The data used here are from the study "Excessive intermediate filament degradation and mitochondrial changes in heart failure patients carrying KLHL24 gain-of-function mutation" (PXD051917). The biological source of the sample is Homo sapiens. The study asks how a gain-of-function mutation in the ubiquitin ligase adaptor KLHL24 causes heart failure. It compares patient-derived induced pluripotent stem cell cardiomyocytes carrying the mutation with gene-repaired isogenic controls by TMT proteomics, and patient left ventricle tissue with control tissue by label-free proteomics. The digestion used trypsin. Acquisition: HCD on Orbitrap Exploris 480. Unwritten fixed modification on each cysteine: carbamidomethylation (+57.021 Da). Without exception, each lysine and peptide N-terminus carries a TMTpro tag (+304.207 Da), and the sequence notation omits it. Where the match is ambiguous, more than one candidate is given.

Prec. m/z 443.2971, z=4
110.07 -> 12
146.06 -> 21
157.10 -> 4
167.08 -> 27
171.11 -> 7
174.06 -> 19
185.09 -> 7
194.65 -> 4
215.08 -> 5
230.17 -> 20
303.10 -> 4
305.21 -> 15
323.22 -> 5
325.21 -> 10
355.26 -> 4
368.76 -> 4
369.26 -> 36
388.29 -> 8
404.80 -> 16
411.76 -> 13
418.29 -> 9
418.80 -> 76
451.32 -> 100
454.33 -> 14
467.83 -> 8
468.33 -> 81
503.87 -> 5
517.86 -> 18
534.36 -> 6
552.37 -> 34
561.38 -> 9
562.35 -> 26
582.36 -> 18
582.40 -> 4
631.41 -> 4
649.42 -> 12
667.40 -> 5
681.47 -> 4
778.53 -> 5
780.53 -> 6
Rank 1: KVVVSPTK (almost certain, 99%)
Formula: C63[13C]21H147N13[15N]6O20 | Precursor error: -0.2 ppm | Cleavages seen: 7 of 7 | Protein: Nucleolin (NCL, P19338) | Location: 63-70 | Species: Homo sapiens | Stretches of unproven order: none
Labelled peaks:
m/z 157.10: int(SP-28)
m/z 167.08: int(SP-18)
m/z 185.09: int(SP)
m/z 305.21: tag ion
m/z 325.21: y3^2
m/z 369.26: b1^2
m/z 418.80: b2^2
m/z 451.32: y1
m/z 468.33: b3^2
m/z 517.86: b4^2
m/z 534.36: y2-18
m/z 552.37: y2
m/z 561.38: b5^2
m/z 631.41: y3-18
m/z 649.42: y3